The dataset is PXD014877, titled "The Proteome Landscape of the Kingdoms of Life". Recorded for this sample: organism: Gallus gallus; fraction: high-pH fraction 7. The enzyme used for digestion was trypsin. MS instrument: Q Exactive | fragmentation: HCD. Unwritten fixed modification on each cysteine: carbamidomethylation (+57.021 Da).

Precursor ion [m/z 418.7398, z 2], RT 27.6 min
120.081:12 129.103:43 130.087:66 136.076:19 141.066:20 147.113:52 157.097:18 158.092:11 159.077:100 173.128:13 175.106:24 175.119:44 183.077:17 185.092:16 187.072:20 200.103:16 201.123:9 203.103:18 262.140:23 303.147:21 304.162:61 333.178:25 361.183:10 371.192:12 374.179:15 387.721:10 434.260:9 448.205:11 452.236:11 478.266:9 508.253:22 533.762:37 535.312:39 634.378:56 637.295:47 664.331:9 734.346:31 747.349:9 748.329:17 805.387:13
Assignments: y1-17 at 130.087 | y6 at 634.378 | y1 at 147.113 | y1-18 at 129.103 | y5 at 535.312 | a2 at 175.106 | b2 at 203.103 | b2-18 at 185.092 | y4 at 434.260
Assignment: TTVTSTVK
Est. probability: 0.98
Could also be: none
Elemental formula: C35H65N9O14
Matched intensity: 32%
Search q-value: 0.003
Observed mass: 835.465 Da
Specificity: one end was not made by the enzyme
Order not shown by the fragments: S5-V7